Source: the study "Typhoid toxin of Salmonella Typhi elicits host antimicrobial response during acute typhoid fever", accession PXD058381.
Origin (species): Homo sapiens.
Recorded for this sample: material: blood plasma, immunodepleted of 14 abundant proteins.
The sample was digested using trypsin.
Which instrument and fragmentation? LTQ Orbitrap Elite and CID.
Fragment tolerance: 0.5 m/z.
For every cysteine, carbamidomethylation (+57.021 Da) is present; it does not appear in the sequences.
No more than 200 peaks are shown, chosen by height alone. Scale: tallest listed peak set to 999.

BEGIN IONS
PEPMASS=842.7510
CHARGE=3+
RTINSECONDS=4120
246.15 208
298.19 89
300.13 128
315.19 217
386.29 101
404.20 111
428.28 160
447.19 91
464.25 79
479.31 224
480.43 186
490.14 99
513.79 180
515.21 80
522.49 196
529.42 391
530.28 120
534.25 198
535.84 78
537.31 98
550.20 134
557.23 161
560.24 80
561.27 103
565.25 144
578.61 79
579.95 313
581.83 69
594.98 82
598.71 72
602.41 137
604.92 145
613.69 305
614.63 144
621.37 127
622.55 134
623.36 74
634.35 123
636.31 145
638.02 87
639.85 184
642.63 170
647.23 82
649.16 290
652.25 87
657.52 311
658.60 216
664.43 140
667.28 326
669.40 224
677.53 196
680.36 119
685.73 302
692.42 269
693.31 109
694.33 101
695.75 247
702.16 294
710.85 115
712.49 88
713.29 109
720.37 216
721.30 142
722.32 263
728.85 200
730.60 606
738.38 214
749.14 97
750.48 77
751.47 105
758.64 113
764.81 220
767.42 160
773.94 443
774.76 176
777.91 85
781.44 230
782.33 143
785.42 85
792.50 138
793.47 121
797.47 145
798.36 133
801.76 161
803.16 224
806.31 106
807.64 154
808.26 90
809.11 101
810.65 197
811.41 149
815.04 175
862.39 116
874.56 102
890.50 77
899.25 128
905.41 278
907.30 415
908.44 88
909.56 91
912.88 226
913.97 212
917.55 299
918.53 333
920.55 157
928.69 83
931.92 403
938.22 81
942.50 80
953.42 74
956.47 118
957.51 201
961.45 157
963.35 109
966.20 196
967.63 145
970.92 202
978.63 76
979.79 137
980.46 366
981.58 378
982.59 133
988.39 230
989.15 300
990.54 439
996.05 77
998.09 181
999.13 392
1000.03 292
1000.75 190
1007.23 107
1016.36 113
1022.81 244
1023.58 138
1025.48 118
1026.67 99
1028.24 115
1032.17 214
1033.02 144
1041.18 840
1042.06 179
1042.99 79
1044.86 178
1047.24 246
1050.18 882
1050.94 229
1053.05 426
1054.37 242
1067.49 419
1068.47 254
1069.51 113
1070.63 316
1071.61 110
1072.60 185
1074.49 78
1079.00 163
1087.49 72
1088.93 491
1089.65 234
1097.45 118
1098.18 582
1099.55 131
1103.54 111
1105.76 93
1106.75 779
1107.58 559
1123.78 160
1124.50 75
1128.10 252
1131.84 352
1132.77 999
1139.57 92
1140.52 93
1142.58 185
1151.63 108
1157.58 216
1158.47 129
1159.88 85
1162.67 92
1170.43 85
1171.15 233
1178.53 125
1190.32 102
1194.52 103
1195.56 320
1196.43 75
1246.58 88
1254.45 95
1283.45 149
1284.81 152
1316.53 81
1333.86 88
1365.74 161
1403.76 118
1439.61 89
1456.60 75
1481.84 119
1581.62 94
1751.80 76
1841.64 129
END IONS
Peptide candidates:
1) GMTRPLSTLISSSQSCQYTLD[-18.0106]AK (moderate, 80%)
Precursor neutral mass: 2525.231 Da
Ion assignments: 298.19 [y3-NH3], 315.19 [y3], 428.28 [y4], 479.31 [b9²⁺], 515.21 [a5], 529.42 [y5], 530.28 [y5 isotope], 535.84 [b10²⁺], 657.52 [b13-H2O²⁺], 685.73 [y12²⁺], 692.42 [y6], 693.31 [y6 isotope], 728.85 [y13²⁺], 730.60 [b14²⁺], 773.94 [b15²⁺], 785.42 [y14²⁺], 957.51 [b9], 980.46 [y8], 990.54 [b18-H2O²⁺], 1041.18 [y19²⁺], 1050.18 [b19²⁺], 1067.49 [y9], 1068.47 [y9 isotope], 1070.63 [b10], 1071.61 [b10 isotope], 1106.75 [b20²⁺], 1157.58 [b11], 1158.47 [b11 isotope], 1178.53 [y10-NH3], 1195.56 [y10], 1196.43 [y10 isotope], 1456.60 [y13]